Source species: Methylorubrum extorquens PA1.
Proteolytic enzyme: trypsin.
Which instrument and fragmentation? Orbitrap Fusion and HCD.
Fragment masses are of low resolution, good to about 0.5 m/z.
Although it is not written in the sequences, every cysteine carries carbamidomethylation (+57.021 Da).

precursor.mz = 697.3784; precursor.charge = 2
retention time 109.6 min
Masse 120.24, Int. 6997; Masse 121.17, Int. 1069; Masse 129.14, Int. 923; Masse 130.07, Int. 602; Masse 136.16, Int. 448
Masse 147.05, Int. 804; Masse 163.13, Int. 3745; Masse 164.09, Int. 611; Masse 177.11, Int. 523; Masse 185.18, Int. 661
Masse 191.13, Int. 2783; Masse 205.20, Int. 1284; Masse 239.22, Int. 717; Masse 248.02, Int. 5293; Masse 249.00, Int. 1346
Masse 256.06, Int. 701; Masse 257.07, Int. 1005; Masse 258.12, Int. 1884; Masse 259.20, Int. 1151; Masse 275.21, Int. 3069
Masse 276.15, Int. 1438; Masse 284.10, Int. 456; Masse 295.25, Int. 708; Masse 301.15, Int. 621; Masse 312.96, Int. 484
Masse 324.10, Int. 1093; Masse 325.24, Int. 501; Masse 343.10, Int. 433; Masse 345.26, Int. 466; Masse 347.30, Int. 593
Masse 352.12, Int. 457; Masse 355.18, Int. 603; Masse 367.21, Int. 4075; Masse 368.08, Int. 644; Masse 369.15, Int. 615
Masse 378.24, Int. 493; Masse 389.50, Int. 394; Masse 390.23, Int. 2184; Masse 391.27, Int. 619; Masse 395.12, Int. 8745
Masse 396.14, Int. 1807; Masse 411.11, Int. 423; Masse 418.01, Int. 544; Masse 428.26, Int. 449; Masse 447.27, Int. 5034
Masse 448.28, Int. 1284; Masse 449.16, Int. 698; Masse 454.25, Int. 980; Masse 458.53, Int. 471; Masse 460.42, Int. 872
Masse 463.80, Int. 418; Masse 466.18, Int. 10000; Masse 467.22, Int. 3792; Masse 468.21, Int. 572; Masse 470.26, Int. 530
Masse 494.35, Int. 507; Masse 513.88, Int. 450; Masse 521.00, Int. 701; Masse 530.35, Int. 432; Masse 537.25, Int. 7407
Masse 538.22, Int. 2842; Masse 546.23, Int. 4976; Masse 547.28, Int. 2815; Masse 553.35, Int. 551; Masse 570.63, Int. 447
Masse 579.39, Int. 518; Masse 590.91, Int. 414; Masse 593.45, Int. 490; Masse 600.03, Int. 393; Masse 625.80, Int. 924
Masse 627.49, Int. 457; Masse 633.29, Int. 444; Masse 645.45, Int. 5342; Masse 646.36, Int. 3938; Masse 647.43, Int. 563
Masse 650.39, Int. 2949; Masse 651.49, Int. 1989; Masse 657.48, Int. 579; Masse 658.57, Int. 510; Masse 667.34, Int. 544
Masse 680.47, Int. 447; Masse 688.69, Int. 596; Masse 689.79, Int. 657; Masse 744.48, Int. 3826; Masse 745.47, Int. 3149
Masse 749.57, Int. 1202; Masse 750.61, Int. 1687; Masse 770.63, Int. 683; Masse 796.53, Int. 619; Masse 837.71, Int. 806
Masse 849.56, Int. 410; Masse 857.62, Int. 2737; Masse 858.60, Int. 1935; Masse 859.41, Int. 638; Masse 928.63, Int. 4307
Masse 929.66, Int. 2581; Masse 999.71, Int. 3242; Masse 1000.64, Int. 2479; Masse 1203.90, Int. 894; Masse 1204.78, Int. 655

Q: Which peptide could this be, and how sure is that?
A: (carb)-FGFAALVVVGDQK
Certainty: 0.90
Not ruled out: nothing close

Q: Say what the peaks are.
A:
m/z 120.24: F immonium
m/z 129.14: y1-H2O
m/z 147.05: y1
m/z 163.13: a1
m/z 191.13: b1
m/z 248.02: b2
m/z 258.12: y2-NH3
m/z 275.21: y2
m/z 367.21: a3
m/z 390.23: y3
m/z 391.27: y3 isotope
m/z 395.12: b3
m/z 396.14: b3 isotope
m/z 447.27: y4
m/z 466.18: b4
m/z 467.22: b4 isotope
m/z 537.25: b5
m/z 538.22: b5 isotope
m/z 546.23: y5
m/z 645.45: y6
m/z 650.39: b6
m/z 744.48: y7
m/z 749.57: b7
m/z 857.62: y8
m/z 858.60: y8 isotope
m/z 928.63: y9
m/z 929.66: y9 isotope
m/z 999.71: y10
m/z 1000.64: y10 isotope
m/z 1203.90: y12
m/z 1204.78: y12 isotope

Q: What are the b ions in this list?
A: b1, b2, b3, b4, b5, b6 and b7.